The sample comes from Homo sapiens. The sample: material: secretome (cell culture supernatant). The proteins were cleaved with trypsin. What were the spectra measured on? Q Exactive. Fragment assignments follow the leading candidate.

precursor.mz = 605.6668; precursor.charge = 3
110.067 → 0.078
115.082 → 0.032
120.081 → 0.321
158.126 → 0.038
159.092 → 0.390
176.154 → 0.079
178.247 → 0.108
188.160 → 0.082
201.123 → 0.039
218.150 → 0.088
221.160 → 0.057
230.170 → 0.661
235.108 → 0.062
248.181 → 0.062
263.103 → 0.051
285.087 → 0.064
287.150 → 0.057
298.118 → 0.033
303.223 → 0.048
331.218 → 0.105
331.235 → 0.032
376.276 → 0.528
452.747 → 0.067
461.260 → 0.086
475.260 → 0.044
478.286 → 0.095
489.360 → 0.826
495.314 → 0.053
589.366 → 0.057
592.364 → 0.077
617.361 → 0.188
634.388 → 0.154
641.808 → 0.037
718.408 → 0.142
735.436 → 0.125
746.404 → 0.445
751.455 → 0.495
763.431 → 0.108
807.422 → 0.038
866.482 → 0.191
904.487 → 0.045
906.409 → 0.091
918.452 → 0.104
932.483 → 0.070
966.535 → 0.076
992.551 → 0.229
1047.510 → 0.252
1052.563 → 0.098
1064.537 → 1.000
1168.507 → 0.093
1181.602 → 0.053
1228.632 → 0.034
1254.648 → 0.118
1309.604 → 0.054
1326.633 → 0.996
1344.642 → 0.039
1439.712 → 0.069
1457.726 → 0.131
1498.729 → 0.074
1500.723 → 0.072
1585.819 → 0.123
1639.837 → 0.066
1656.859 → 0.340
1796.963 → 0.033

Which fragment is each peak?
b(6)	1064.54
b(8)	1326.63
y(2)	489.36
tag ion	230.17
y(1)	376.28
y(4)	751.46
b(4)-NH3	746.40
immonium W	159.09
immonium F	120.08
b(6)-NH3	1047.51
y(5)	866.48
b(3)-NH3	617.36
b(3)	634.39
a(4)	735.44
b(4)	763.43
b(1)	331.22
y(6)	1052.56
b(2)	478.29
b(5)-NH3	932.48
b(9)	1439.71
DF-CO internal	235.11
b(8)-NH3	1309.60
y(7)	1181.60
DF internal	263.10
a(1)	303.22
b(5)^2	475.26

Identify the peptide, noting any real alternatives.
- [+229.1629]-TFREWDFDLK[+229.1629] (confidence 99%)

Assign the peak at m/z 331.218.
That peak, m/z 331.218, is b(1): the first residue (T), charge 1+.

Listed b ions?
b1, b2, b3, b4, b5, b6, b8 and b9.

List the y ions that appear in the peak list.
y1, y2, y4, y5, y6 and y7.

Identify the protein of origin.
Translation machinery-associated protein 16 (TMA16, Q96EY4), residues 142 to 151.